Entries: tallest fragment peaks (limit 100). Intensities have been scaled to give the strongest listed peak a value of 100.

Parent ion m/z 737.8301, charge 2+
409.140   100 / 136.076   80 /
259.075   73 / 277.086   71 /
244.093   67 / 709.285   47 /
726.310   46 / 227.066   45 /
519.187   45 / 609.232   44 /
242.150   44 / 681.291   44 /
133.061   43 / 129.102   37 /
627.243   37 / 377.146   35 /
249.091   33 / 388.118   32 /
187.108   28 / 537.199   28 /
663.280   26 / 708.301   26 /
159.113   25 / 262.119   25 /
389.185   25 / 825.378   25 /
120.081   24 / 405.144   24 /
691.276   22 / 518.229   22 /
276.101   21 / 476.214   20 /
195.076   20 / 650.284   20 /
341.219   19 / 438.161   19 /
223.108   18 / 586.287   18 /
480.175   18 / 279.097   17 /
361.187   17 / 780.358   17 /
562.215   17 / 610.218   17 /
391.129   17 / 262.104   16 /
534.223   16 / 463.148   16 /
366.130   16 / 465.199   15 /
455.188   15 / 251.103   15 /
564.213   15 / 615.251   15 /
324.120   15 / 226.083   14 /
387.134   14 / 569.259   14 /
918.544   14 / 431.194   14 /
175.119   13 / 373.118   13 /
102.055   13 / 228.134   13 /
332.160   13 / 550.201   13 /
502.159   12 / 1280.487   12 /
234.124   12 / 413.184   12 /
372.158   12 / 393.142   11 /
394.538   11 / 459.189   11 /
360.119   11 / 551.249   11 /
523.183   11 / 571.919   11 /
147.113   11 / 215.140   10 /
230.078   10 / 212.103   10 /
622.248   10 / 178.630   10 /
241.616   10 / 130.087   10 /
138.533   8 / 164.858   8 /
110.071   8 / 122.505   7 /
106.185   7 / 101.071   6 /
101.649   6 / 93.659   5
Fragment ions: 101.07 (Q immonium) | 102.06 (E immonium) | 120.08 (F immonium) | 133.06 (y1) | 136.08 (Y immonium) | 159.11 (a2) | 187.11 (b2) | 244.09 (y2-H2O) | 262.10 (y2) | 332.16 (b3-H2O) | 341.22 (int(VLQ)) | 361.19 (int(NFV)) | 366.13 (int(SYD)) | 377.15 (int(DNF)) | 387.13 (int(QM(+15.99)E-H2O)) | 389.19 (int(LQM(+15.99))) | 391.13 (y3-H2O) | 393.14 (int(YDN)) | 405.14 (int(QM(+15.99)E)) | 409.14 (y3) | 465.20 (b4) | 476.21 (int(DNFV)) | 480.18 (int(SYDN)) | 518.23 (int(LQM(+15.99)E)) | 519.19 (y4-H2O) | 537.20 (y4) | 562.22 (b5-NH3) | 586.29 (y5-CH4SO) | 650.28 (y5) | 708.30 (b6-H2O) | 709.29 (b6-NH3) | 726.31 (b6) | 825.38 (b7)
Potential peptides:
1) VSYDNFVLQM(+15.99)EN, 0.99
Theoretical neutral mass: 1473.6446 Da
Share of listed intensity explained: 45%
Cleavages seen: 8 of 11
Observed mass: 1473.646 Da
Order not fixed by the main ion series: V1-S2, Y3-D4, N5-F6

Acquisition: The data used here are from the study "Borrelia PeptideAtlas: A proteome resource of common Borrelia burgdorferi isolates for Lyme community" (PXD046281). Sampled organism(s): Borreliella burgdorferi. The sample: run type: fraction series; strain: B31-5A4; extract: total proteome, high pH reversed-phase fractionation; fraction: fraction 13.